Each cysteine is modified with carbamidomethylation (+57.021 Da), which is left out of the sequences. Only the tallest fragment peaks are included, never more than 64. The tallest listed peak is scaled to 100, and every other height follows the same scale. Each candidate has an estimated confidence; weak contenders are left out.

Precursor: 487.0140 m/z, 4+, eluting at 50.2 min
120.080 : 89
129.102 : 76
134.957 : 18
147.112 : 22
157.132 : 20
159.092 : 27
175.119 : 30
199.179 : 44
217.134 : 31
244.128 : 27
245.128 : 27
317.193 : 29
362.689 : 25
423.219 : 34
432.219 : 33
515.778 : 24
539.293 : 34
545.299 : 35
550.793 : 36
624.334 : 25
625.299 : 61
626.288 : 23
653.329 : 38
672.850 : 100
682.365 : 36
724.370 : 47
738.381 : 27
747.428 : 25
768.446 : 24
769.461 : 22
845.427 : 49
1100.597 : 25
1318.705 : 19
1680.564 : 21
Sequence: ILDKMPFAAIYHIDAAR (secure, 99%)
Molecular formula: C90H141N23O23S | Monoisotopic mass: 1944.0291 Da | Error: -1.2 ppm | Bond coverage: 10 of 16 | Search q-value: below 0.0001 | Protein match: mRNA-decapping enzyme 1 (dcap-1, Q9N363) | Position in protein: 30-46 | Observed mass: 1944.027 Da
Fragment assignments:
120.080 : 89 "immonium F"
129.102 : 76 "none"
134.957 : 18 "none"
147.112 : 22 "none"
157.132 : 20 "none"
159.092 : 27 "none"
175.119 : 30 "y1"
199.179 : 44 "a2"
217.134 : 31 "internal-PF-CO"
244.128 : 27 "internal-DK"
245.128 : 27 "internal-PF"
317.193 : 29 "y3"
362.689 : 25 "none"
423.219 : 34 "y7²⁺"
432.219 : 33 "y4"
515.778 : 24 "none"
539.293 : 34 "none"
545.299 : 35 "y5"
550.793 : 36 "y10²⁺"
624.334 : 25 "y11²⁺"
625.299 : 61 "none"
626.288 : 23 "none"
653.329 : 38 "none"
672.850 : 100 "y12²⁺"
682.365 : 36 "y6"
724.370 : 47 "none"
738.381 : 27 "y13²⁺"
747.428 : 25 "none"
768.446 : 24 "none"
769.461 : 22 "none"
845.427 : 49 "y7"
1100.597 : 25 "b10"
1318.705 : 19 "none"
1680.564 : 21 "none"

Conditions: This sample is of Caenorhabditis elegans origin. The sample: material: embryos; treatment: heat stress (26 °C); extract: GFP-Trap immunoprecipitation. Digestion of the proteins employed trypsin. Spectra were acquired by HCD fragmentation; the instrument was Orbitrap Exploris 480.